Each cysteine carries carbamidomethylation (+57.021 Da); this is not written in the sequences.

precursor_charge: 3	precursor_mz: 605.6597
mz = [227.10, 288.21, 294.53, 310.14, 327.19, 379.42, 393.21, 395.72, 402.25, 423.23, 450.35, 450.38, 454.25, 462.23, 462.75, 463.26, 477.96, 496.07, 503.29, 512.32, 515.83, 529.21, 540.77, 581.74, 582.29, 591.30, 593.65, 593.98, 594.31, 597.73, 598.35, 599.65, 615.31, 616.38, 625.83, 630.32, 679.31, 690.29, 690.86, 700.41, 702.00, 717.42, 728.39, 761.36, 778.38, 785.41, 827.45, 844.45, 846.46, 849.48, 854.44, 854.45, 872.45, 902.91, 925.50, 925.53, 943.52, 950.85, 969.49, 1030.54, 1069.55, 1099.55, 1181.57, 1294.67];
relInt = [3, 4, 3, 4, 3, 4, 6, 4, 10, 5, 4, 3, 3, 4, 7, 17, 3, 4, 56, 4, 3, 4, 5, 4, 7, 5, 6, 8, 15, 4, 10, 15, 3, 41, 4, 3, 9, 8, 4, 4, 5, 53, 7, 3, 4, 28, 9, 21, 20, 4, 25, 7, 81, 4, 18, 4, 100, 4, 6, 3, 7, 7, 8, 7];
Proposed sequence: LRLESEGSPETLTNLR, 0.99
Elemental formula: C76H131N23O28 | Calculated mass: 1813.9534 Da | Observed mass: 1813.957 Da | Residues whose order the peaks leave open: L1-E4, S5-E6, L15-R16
Marked peaks:
mz,ion
227.10,int. PE
288.21,y2
393.21,b7^2
402.25,y3
463.26,y8-H2O^2
503.29,y4
512.32,b4
540.77,b10-H2O^2
591.30,b11-H2O^2
599.65,precursor-H2O^3
616.38,y5
700.41,y6-NH3
717.42,y6
728.39,b6
785.41,b7
844.45,a8
846.46,y7
854.44,b8-H2O
872.45,b8
925.50,y8-H2O
943.52,y8
969.49,b9
1030.54,y9
1069.55,y10-H2O
1181.57,b11-H2O
1294.67,b12-H2O

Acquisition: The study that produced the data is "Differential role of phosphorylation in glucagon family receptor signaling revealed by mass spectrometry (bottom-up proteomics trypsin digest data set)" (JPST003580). The sample originates from Homo sapiens. Conditions of this sample: strain: FreeStyle 293-F; material: cells; treatment: vehicle (DMSO); time: 10 min. Proteins were proteolysed with trypsin.